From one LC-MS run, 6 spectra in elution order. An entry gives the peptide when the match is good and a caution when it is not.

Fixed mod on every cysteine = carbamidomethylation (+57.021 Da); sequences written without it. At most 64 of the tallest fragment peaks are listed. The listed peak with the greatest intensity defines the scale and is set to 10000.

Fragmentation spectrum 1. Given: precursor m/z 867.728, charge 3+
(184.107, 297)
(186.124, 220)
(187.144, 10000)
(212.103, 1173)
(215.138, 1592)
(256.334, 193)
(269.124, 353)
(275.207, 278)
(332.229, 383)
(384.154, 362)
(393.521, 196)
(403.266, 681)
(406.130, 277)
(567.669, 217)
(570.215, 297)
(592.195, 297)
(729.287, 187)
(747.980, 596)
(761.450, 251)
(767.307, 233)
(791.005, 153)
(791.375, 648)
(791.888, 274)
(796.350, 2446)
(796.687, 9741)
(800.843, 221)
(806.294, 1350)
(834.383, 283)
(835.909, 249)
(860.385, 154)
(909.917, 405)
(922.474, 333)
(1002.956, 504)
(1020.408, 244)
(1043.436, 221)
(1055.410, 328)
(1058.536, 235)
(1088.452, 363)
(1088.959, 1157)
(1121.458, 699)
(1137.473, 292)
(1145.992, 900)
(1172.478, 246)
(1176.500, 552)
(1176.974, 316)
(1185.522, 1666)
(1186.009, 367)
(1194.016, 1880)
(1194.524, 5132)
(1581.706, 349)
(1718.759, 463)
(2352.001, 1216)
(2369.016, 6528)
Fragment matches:
  275.207 y(2)
  332.229 y(3)
  403.266 y(4)
  761.450 y(8)
  1058.536 y(10)
  791.375 y(16)(2+)
  1718.759 y(17)
  1194.016 y(24)(2+)
  796.350 y(24)(3+)
  215.138 b(2)
  2369.016 y(24)-H2O
  187.144 a(2)
  184.107 internal-PN-CO
  186.124 internal-GK
  212.103 internal-PN
  269.124 internal-PNG
  570.215 internal-PNGDAD
  1194.524 y(24)(2+) M+1
Likeliest peptide: TIPNGDADVDGNGHGTHCSGTIAGKK with a sodium ion in place of a proton (+21.982 Da) (unlocalised)
Chance of being right: 40%

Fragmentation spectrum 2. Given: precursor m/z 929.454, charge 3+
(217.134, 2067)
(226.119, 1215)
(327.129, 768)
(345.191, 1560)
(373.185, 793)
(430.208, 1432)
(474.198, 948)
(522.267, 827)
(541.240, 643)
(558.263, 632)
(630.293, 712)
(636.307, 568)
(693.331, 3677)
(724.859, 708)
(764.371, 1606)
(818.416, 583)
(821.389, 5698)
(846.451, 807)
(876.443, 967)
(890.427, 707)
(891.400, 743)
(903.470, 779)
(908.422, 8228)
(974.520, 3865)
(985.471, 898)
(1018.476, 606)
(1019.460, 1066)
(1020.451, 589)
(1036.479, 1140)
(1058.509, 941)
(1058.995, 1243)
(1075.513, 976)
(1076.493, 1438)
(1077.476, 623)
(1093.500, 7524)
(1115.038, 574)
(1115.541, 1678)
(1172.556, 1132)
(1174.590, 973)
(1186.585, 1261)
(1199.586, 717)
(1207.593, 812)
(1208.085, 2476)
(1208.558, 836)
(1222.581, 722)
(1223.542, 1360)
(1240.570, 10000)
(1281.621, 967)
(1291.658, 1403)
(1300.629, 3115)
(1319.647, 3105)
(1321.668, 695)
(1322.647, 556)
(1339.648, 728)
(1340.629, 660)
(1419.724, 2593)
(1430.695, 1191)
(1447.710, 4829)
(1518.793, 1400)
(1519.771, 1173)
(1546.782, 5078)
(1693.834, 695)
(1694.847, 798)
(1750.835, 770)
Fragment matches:
  522.267 y(4)
  636.307 y(5)
  693.331 y(6)
  764.371 y(7)
  821.389 y(8)
  908.422 y(9)
  1036.479 y(10)
  1093.500 y(11)
  1240.570 y(12)
  1339.648 y(13)
  1058.509 y(19)(2+)
  1115.038 y(20)(2+)
  1207.593 y(22)(2+)
  226.119 b(3)
  373.185 b(4)
  430.208 b(5)
  558.263 b(6)
  818.416 b(8)
  974.520 b(9)
  1186.585 b(11)
  1300.629 b(12)
  1447.710 b(13)
  1546.782 b(14)
  1693.834 b(15)
  1750.835 b(16)
  890.427 y(9)-H2O
  891.400 y(9)-NH3
  1018.476 y(10)-H2O
  1019.460 y(10)-NH3
  1075.513 y(11)-H2O
  1076.493 y(11)-NH3
  1222.581 y(12)-H2O
  1223.542 y(12)-NH3
  541.240 b(6)-NH3
  1430.695 b(13)-NH3
  345.191 a(4)
  1419.724 a(13)
  1518.793 a(14)
  327.129 internal-PDN
  474.198 internal-PDNF
  1694.847 b(15) M+1
Likeliest peptide: AGPFGQLFRPDNFVFGQSGAGNNW[Trp->Kynurenin]AK
Chance of being right: 85%
Matched intensity: 77%; Stretches of unproven order: A1-P3, P10-D11, N23-K26

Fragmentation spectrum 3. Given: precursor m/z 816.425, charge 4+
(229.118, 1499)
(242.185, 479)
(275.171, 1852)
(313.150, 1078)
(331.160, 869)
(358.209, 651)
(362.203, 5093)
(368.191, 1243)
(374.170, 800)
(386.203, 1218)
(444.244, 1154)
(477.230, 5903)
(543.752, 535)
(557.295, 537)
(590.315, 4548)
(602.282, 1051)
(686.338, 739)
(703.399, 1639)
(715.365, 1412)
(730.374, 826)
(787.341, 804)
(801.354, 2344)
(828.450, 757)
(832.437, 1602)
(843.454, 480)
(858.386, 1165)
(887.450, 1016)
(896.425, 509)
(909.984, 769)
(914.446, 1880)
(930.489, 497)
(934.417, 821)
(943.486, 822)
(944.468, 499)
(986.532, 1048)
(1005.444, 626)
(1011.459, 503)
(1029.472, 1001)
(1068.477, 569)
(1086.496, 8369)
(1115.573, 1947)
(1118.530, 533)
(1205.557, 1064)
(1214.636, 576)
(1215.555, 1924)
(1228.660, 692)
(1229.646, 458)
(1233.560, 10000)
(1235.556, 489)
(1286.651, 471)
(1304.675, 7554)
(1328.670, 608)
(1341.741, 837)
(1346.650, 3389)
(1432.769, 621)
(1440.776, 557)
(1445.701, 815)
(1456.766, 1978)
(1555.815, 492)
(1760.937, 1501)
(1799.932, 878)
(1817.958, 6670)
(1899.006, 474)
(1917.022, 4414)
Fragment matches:
  275.171 y(2)
  362.203 y(3)
  477.230 y(4)
  590.315 y(5)
  703.399 y(6)
  832.437 y(7)
  1304.675 y(11)
  1432.769 y(12)
  1760.937 y(16)
  1817.958 y(17)
  1917.022 y(18)
  229.118 b(2)
  557.295 b(5)
  686.338 b(6)
  801.354 b(7)
  914.446 b(8)
  1029.472 b(9)
  1086.496 b(10)
  543.752 b(10)(2+)
  1233.560 b(11)
  1346.650 b(12)
  1445.701 b(13)
  1286.651 y(11)-H2O
  843.454 y(15)-H2O(2+)
  1799.932 y(17)-H2O
  1899.006 y(18)-H2O
  896.425 b(8)-H2O
  1011.459 b(9)-H2O
  1068.477 b(10)-H2O
  1215.555 b(11)-H2O
  1328.670 b(25)-NH3(2+)
  242.185 internal-LK
  313.150 internal-N[Deamidated]SK-H2O
  331.160 internal-N[Deamidated]SK
  374.170 internal-PEF
  444.244 internal-IN[Deamidated]SK
  602.282 internal-PEFVE
  715.365 internal-PEFVEI
Likeliest peptide: DLAKEEDIDGFLVGGASLKPEFVEIIN[Deamidated]SKQ
Chance of being right: 98%
Matched intensity: 79%; Stretches of unproven order: D1-L2, A3-E5, G15-L18, P20-V23, K29-Q30

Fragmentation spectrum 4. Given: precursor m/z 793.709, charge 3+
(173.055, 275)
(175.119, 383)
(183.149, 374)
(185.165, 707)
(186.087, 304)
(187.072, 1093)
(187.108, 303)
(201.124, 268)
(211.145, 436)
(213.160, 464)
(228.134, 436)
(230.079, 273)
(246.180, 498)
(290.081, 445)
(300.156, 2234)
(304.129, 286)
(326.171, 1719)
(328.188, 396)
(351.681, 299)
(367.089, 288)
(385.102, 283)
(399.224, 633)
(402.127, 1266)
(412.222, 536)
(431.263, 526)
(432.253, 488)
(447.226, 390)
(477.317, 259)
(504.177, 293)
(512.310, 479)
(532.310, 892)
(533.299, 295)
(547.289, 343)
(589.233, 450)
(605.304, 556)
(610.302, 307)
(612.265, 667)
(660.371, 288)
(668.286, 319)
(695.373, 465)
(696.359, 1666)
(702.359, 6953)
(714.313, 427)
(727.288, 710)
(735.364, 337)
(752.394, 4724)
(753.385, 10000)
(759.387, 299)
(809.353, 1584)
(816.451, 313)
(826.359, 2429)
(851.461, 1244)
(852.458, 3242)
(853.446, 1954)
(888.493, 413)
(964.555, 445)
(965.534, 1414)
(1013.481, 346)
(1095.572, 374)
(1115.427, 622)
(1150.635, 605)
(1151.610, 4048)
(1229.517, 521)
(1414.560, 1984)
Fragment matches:
  246.180 y(2)
  432.253 y(4)
  533.299 y(5)
  696.359 y(6)
  753.385 y(7)
  852.458 y(8)
  965.534 y(9)
  1151.610 y(11)
  173.055 b(2)
  402.127 b(4)
  612.265 b(6)
  727.288 b(7)
  826.359 b(8)
  1115.427 b(10)
  1414.560 b(13)
  735.364 y(7)-H2O
  385.102 b(4)-NH3
  183.149 internal-PL-CO
  185.165 internal-LV-CO
  187.072 internal-GE
  211.145 internal-PL
  213.160 internal-LV
  230.079 internal-DN
  290.081 internal-CE
  300.156 internal-EIG
  326.171 internal-DPL
  328.188 internal-LDV
  399.224 internal-GELV
  504.177 internal-DVCE
  714.313 internal-PLDVCE
Likeliest peptide: GDNDPLDVCEIGELVGYTGQ[Deamidated]VK
Chance of being right: 35%
Lower-ranked matches: GDNDPLDVCEIGELVGYTGQVK with an M+1 precursor (prob. 10%)
A deamidated peptide is hard to tell from a heavier isotope of the unmodified one.

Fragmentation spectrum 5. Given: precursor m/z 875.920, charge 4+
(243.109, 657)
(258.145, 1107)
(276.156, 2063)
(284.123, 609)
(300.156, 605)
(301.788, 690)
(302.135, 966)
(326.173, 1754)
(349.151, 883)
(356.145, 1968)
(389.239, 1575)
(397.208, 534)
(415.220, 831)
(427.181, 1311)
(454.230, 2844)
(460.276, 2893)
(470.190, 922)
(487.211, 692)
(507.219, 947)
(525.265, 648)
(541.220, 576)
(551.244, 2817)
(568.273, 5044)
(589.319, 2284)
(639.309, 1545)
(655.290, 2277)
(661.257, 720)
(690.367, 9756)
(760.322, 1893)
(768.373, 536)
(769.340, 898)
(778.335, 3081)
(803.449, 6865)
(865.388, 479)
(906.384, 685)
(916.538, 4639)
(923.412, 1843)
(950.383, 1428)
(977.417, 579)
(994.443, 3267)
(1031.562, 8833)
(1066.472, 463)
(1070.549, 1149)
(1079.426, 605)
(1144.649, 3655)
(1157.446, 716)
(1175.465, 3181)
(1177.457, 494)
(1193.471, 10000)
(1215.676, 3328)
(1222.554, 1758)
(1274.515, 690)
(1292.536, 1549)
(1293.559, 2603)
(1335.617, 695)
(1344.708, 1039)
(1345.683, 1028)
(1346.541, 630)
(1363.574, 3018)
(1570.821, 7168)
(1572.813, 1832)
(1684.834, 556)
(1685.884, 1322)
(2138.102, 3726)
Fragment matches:
  276.156 y(2)
  389.239 y(3)
  460.276 y(4)
  589.319 y(5)
  690.367 y(6)
  803.449 y(7)
  916.538 y(8)
  1031.562 y(9)
  1144.649 y(10)
  1215.676 y(11)
  1570.821 y(14)
  2138.102 y(19)
  349.151 b(3)
  507.219 b(5)
  778.335 b(8)
  950.383 b(10)
  1079.426 b(11)
  1193.471 b(13)
  1292.536 b(14)
  1363.574 b(15)
  258.145 y(2)-H2O
  661.257 b(7)-H2O
  760.322 b(8)-H2O
  1175.465 b(13)-H2O
  1274.515 b(14)-H2O
  1346.541 b(15)-NH3
  243.109 internal-QN
  284.123 internal-APD
  300.156 internal-ALD
  302.135 internal-TEA
  326.173 internal-PDI
  356.145 internal-PEE
  397.208 internal-APDI
  415.220 internal-ITEA
  427.181 internal-PEEA
  454.230 internal-PDIQ
  470.190 internal-NPEE
  568.273 internal-PDIQN
  655.290 internal-PEEALD
Likeliest peptide: YGQSAGN[Deamidated]VGDEGGVAPDIQNPEEALDLITEAIEK
Chance of being right: 95%
Matched intensity: 79%; Stretches of unproven order: Y1-Q3, S4-A5, G6-V8, G9-D10, P16-N20, P21-E23, E33-K34

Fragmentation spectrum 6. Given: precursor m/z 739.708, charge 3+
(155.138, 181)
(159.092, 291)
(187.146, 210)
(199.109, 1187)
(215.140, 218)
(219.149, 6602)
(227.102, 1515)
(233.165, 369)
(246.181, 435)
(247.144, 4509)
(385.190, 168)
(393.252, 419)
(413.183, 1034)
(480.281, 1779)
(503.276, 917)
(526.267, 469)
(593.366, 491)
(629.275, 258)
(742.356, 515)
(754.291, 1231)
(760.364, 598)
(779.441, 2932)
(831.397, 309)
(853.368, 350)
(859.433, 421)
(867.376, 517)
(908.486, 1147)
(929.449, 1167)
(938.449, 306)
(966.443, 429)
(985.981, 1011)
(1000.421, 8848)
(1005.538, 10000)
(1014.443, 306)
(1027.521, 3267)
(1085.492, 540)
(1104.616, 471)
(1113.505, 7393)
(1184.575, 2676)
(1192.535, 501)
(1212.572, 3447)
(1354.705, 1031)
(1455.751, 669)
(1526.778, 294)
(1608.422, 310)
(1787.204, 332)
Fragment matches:
  246.181 y(2)
  393.252 y(3)
  480.281 y(4)
  593.366 y(5)
  779.441 y(6)
  908.486 y(7)
  1005.538 y(8)
  503.276 y(8)(2+)
  1104.616 y(9)
  1354.705 y(11)
  1455.751 y(12)
  1526.778 y(13)
  929.449 y(16)(2+)
  985.981 y(17)(2+)
  247.144 b(2)
  1000.421 b(9)
  1113.505 b(10)
  1212.572 b(11)
  219.149 a(2)
  1184.575 a(11)
  187.146 internal-IT-CO
  199.109 internal-PE-CO
  215.140 internal-IT
  227.102 internal-PE
  413.183 internal-PEW
  526.267 internal-PEWL
  760.364 internal-PEWLSF
  159.092 immonium W
Likeliest peptide: VFITDDATDLVPEWLSFVK with a sodium ion in place of a proton (+21.982 Da); the site is not settled
Chance of being right: 90%

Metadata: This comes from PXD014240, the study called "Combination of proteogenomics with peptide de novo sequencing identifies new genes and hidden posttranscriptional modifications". Source organism: Sordaria macrospora. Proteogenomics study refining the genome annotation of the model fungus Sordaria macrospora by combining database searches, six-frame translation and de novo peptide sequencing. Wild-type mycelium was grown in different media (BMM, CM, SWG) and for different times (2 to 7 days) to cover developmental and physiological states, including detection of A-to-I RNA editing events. Sample details: strain: R19027 (wild type); genotype: wild type; genome: PRJNA391581; material: mycelium; time: 7 days; medium: BMM liquid medium; method: trypsin digestion, pH 8. Enzyme: trypsin.